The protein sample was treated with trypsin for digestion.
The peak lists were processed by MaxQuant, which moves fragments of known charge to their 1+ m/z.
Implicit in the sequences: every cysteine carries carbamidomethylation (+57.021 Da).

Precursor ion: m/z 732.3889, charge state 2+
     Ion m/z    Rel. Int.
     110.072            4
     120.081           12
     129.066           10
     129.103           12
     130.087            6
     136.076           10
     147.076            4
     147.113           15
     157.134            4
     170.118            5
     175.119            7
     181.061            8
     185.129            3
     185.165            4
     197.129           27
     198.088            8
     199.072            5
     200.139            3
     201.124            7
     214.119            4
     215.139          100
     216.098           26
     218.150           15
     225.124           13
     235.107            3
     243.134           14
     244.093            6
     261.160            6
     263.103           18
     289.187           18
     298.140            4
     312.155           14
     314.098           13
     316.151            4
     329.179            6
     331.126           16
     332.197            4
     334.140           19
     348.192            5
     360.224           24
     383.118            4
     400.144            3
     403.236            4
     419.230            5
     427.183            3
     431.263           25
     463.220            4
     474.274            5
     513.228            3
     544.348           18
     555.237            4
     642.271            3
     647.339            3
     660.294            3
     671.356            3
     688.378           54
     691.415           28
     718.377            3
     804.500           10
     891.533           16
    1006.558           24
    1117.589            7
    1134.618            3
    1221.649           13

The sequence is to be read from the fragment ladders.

For precursor m/z 732.3889 and charge 2+: neutral mass 1462.763 Da.

From the C-terminus, the y series, with water plus one proton (19.018) as its origin:
y1 147.113: +128.095 = K
y2 218.150: +71.037 = A
y3 289.187: +71.037 = A
y4 360.224: +71.037 = A
y5 431.263: +71.039 = A
y6 544.348: +113.085 = L/I
y7 691.415: +147.067 = F
y8 804.500: +113.085 = L/I
y9 891.533: +87.033 = S
y10 1006.558: +115.025 = D
y11 1134.618: +128.060 = Q
y12 1221.649: +87.031 = S
What is left from the last y ion to MH+: 242.12 = a gap that could be E + L/I, or K + N

These steps get as far as [242.12 Da]SQDSLFLAAAAK, leaving the gaps open. Each L may be isoleucine.

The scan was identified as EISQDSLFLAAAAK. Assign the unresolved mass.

EI weighs 242.127, for the gap of 242.12.
Calculated mass 1462.767 Da; observed 1462.763 Da.

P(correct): 99%
Identified fragments:
- 147.113: y1+
- 218.150: y2+
- 289.187: y3+
- 360.224: y4+
- 431.263: y5+
- 544.348: y6+
- 691.415: y7+
- 804.500: y8+
- 891.533: y9+
- 1006.558: y10+
- 1134.618: y11+
- 1221.649: y12+
- 243.134: b2+
- 129.103: y1-H2O+
- 130.087: y1-NH3+
- 200.139: y2-H2O+
- 201.124: y2-NH3+
- 1117.589: y11-NH3+
- 225.124: b2-H2O+
- 312.155: b3-H2O+
- 555.237: b5-H2O+
- 642.271: b6-H2O+
- 215.139: a2+
- 157.134: internal LA-CO
- 185.129: internal LA
- 198.088: internal SQ-H2O
- 214.119: internal AAA
- 216.098: internal SQ
- 244.093: internal QD
- 261.160: internal LF
- 298.140: internal DSL-H2O
- 316.151: internal DSL
- 331.126: internal SQD
- 332.197: internal FLA
- 348.192: internal SLF
- 403.236: internal FLAA
- 463.220: internal DSLF
- 120.081: imm F